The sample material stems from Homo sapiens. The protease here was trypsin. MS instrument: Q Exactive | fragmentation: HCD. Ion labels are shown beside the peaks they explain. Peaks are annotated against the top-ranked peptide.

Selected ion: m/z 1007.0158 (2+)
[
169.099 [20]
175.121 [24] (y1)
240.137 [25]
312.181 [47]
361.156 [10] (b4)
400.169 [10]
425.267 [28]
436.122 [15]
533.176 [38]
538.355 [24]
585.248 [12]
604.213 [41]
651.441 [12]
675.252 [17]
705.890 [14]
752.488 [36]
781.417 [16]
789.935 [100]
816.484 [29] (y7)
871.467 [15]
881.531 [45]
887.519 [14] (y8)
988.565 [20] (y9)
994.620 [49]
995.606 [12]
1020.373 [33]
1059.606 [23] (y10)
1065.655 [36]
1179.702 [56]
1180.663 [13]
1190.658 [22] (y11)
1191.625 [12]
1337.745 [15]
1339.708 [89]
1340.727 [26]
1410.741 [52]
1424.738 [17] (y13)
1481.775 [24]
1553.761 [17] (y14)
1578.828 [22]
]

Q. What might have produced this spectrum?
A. {"SAMAVESFMATAPFVQIGR": "99%"}

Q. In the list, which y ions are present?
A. y1, y7, y8, y9, y10, y11, y13 and y14.

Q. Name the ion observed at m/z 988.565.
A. Ion: y9. m/z: 988.565. Corresponds to the last 9 residues (TAPFVQIGR), charge 1+.

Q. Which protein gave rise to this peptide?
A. Transmembrane protein 43 (TMEM43, Q9BTV4), residues 171 to 189.